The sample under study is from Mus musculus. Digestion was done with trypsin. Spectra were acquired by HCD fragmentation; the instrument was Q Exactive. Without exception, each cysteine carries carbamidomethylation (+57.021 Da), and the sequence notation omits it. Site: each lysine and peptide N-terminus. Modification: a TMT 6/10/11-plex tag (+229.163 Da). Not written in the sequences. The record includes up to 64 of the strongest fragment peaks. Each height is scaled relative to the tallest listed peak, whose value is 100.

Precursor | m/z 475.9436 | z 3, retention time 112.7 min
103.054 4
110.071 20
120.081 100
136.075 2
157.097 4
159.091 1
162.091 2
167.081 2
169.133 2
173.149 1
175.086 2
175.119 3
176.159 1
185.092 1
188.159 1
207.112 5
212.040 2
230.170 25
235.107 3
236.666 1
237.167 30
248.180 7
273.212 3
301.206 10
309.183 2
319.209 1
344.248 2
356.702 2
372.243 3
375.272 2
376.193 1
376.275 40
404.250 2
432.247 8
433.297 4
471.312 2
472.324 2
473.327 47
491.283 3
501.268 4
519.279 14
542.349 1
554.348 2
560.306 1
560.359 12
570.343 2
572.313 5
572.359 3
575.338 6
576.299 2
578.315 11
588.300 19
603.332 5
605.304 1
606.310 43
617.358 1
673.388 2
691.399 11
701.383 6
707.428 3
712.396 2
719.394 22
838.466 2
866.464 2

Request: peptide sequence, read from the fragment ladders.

Precursor m/z 475.9436 at 3+ works out to 1424.809 Da neutral mass.

The y series goes from the C-terminus, and its starting value is water plus a proton (19.018):
y1 376.275: +357.257 = K(+229.16)
y2 473.327: +97.052 = P
y3 560.359: +87.032 = S
y4 707.428: +147.069 = F
From the last y ion up to MH+: 718.39 = residues not identified by this step

b-ion ladder, read starting at the N-terminus, from a single proton (1.007):
b1 301.206: +300.199 = A with the terminal +229.16
b2 432.247: +131.041 = M
b3 519.279: +87.032 = S
b4 606.310: +87.031 = S
b5 719.394: +113.084 = L/I
b6 866.464: +147.070 = F
From the last b ion to the whole peptide (MH+ - H2O): 541.34 = residues not identified by this step

Matched to AMSSLFSPK, 1424.810 Da calc. Telling L from I takes more than these masses.

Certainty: confident, 99%
Fragment matches:
- 376.28: y(1)
- 473.33: y(2)
- 237.17: y(2)^2
- 560.36: y(3)
- 707.43: y(4)
- 301.21: b(1)
- 432.25: b(2)
- 519.28: b(3)
- 606.31: b(4)
- 719.39: b(5)
- 866.46: b(6)
- 542.35: y(3)-H2O
- 501.27: b(3)-H2O
- 588.30: b(4)-H2O
- 701.38: b(5)-H2O
- 273.21: a(1)
- 404.25: a(2)
- 491.28: a(3)
- 578.32: a(4)
- 691.40: a(5)
- 838.47: a(6)
- 157.10: internal SP-CO
- 167.08: internal SP-H2O
- 185.09: internal SP
- 207.11: internal FS-CO
- 235.11: internal FS
- 120.08: imm(F)
- 230.17: whole tag